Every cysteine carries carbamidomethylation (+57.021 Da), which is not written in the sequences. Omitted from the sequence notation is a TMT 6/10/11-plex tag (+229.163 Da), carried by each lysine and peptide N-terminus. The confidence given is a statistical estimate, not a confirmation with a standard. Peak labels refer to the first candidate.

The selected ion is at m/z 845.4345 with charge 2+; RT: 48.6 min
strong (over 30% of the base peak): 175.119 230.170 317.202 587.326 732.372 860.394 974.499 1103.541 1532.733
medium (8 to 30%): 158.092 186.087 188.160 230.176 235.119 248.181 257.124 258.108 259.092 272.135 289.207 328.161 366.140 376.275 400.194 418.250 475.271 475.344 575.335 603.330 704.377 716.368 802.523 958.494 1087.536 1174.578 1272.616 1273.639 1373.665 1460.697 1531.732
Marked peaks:
175.12	y1
587.33	y5
716.37	y6
958.49	y8
1087.54	y9
1272.62	y11
1373.67	y12
317.20	b1
418.25	b2
475.27	b3
603.33	b4
732.37	b5
974.50	b7
1103.54	b8
1174.58	b9
1273.64	b10
158.09	y1-NH3
272.14	y2-NH3
400.19	y3-NH3
289.21	a1
575.34	a4
704.38	a5
186.09	int. GQ
258.11	int. QE
259.09	int. EE
230.17	tag ion
Ranking:
- STGQELEEAVQNR (99%)
Modified residues: only the fixed ones
Molecular formula: C66[13C]4H117N20[15N]O27
Intensity explained: 73%
Cleavages seen: 10 of 12
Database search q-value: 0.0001
Taxon: Homo sapiens
Neutral mass: 1688.854 Da

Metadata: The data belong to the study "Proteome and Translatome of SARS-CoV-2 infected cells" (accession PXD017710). Sample source (organism): Homo sapiens. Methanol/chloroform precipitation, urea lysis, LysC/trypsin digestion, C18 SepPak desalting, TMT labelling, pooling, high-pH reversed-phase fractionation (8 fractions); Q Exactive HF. Sample conditions: run type: fraction series; material: cells; fraction: 1. The protein sample was treated with trypsin for digestion. Run on Q Exactive HF, fragmented with HCD.